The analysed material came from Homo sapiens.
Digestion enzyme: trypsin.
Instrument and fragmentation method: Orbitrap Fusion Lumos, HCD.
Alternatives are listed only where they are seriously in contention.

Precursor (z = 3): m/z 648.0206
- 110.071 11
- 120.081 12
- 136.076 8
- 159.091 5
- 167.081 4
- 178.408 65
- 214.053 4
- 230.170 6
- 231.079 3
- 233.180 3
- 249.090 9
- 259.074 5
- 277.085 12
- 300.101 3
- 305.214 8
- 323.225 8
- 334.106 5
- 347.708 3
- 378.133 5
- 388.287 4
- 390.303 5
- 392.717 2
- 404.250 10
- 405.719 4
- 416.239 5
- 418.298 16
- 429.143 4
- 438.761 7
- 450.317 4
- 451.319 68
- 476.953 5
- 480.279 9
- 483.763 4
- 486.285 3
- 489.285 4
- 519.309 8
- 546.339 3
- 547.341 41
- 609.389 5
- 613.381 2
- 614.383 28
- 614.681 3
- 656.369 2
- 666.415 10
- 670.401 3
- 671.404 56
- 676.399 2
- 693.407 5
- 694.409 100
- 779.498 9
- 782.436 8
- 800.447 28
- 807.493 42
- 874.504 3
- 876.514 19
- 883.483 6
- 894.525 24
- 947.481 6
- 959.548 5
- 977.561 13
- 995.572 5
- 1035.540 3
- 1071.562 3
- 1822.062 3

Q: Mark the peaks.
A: 694.409 b3 | 451.319 y1 | 671.404 y3 | 807.493 b4 | 547.341 b2 | 800.447 y4 | 614.383 y2 | 894.525 b5 | 876.514 b5-H2O | 418.298 b1 | 977.561 b6-H2O | 120.081 imm. F | 277.085 int M[Oxidation]E | 666.415 a3 | 249.090 int TM[Oxidation] | 779.498 a4 | 305.214 whole tag | 136.076 imm. Y | 782.436 y4-H2O | 883.483 y5-CH4SO | 947.481 y5 | 334.106 int M[Oxidation]EG | 995.572 b6 | 390.303 a1 | 378.133 int TM[Oxidation]E | 259.074 int M[Oxidation]E-H2O | 1071.562 y7-CH4SO | 231.079 int TM[Oxidation]-H2O | 676.399 b3-H2O

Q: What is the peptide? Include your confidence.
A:
1) [TMTpro]-IEFISTM[Oxidation]EGYK[TMTpro]: 99%

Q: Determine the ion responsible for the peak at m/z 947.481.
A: It is y5 at m/z 947.481: the last 5 residues (MEGYK), charge 1+.

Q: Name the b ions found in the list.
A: b1, b2, b3, b4, b5 and b6.